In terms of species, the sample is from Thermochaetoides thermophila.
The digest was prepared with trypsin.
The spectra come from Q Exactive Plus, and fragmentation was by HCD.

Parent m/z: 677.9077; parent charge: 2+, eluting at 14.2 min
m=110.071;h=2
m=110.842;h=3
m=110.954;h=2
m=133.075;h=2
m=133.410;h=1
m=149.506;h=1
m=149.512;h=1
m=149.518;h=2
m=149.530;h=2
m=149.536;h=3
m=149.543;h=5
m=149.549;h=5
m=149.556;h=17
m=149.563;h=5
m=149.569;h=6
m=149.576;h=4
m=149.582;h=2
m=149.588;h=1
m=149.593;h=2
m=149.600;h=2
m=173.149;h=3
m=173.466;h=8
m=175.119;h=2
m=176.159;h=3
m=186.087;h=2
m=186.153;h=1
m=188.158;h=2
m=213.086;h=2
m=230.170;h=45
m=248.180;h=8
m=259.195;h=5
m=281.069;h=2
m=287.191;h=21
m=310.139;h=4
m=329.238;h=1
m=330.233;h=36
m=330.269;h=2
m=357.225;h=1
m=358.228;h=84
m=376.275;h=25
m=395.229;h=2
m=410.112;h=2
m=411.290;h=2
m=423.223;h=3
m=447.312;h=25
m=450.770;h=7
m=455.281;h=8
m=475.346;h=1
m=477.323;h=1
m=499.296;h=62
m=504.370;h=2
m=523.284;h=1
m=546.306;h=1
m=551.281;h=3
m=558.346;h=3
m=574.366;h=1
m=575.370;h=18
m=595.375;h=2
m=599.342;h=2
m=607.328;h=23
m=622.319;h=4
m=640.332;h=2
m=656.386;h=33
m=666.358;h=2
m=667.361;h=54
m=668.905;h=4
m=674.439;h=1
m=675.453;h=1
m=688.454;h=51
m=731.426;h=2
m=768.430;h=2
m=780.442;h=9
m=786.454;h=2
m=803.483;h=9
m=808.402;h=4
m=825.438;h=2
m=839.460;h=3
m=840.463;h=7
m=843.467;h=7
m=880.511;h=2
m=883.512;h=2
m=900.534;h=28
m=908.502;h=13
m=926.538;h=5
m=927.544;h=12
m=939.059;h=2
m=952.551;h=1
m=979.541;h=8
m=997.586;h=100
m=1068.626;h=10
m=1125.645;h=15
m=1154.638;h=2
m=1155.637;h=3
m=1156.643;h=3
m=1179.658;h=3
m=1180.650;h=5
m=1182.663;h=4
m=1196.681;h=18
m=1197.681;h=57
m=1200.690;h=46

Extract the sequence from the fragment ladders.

From precursor m/z 677.9077 and charge 2+, the neutral mass comes to 1353.801 Da.

y ladder, read from the C-terminal end, beginning with water plus a proton (19.018):
y1 376.275: +357.257 = K(+229.16)
y2 447.312: +71.037 = A
y3 575.370: +128.058 = Q
y4 688.454: +113.084 = L/I
y5 803.483: +115.029 = D
y6 900.534: +97.051 = P
y7 997.586: +97.052 = P
y8 1068.626: +71.040 = A
Whole peptide (MH+) minus the last y ion: 286.18 = G with the terminal +229.16

The b series goes from the N-terminus, and its starting value is a proton (1.007):
b1 287.191: +286.184 = G with the terminal +229.16
b2 358.228: +71.037 = A
b3 455.281: +97.053 = P
b5 667.361: +212.080 = possibly D + P (order not shown)
b6 780.442: +113.081 = L/I
b7 908.502: +128.060 = Q
b8 979.541: +71.039 = A
Final b -> MH+ less water: 357.26 = K(+229.16)

So the match is [+229.1629]-GAPPDIQAK[+229.1629], and its mass works out to 1353.802 Da. Caveat: nothing in these steps tells L from I.

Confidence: 0.99
Peak assignments: int. PD (213.086); tag ion (230.170); a(1) (259.195); b(1) (287.191); int. PPD (310.139); a(2) (330.233); b(2) (358.228); y(1) (376.275); int. PPDI (423.223); y(2) (447.312); y(6)^2 (450.770); b(3) (455.281); y(7)^2 (499.296); int. PPDIQ (551.281); y(3)-NH3 (558.346); y(3) (575.370); int. PPDIQA (622.319); b(5) (667.361); precursor-H2O^2 (668.905); y(4) (688.454); b(6) (780.442); y(5)-NH3 (786.454); y(5) (803.483); a(7) (880.511); y(6)-NH3 (883.512); y(6) (900.534); b(7) (908.502); b(8) (979.541); y(7) (997.586); y(8) (1068.626)